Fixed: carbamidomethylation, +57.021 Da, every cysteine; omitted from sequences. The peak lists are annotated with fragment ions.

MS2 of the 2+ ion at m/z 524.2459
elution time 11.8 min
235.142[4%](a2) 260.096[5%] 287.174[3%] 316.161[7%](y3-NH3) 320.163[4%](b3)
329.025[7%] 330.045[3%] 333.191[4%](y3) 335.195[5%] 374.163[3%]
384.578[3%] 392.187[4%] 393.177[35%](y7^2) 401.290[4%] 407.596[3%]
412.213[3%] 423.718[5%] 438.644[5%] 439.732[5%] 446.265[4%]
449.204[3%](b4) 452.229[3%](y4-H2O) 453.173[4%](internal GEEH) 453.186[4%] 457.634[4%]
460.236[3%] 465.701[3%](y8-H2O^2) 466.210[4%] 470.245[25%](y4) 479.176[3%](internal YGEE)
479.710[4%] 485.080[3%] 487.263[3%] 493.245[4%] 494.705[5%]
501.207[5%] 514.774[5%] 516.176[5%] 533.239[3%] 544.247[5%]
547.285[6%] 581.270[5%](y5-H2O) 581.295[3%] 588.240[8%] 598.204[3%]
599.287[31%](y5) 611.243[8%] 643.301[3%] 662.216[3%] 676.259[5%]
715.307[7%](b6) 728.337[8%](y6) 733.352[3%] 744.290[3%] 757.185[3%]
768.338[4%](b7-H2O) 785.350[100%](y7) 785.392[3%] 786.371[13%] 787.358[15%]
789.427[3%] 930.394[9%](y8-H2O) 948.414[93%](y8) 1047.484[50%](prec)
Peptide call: VYGEEHASR, 0.99
Molecular formula: C44H66N14O16
Error: -0.8 ppm
Share of listed intensity explained: 66%
Backbone bonds with an ion: 6 of 8
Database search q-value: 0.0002
Observed mass: 1046.477 Da
Specificity: one end was not made by the enzyme
Residues whose order the peaks leave open: A7-R9

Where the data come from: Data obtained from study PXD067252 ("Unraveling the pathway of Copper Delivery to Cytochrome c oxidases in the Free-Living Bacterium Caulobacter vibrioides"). The sample under study is from Caulobacter vibrioides NA1000. Sample details: strain: NA1000; material: whole cells. Digestion enzyme: trypsin. Analysis was carried out on timsTOF Pro.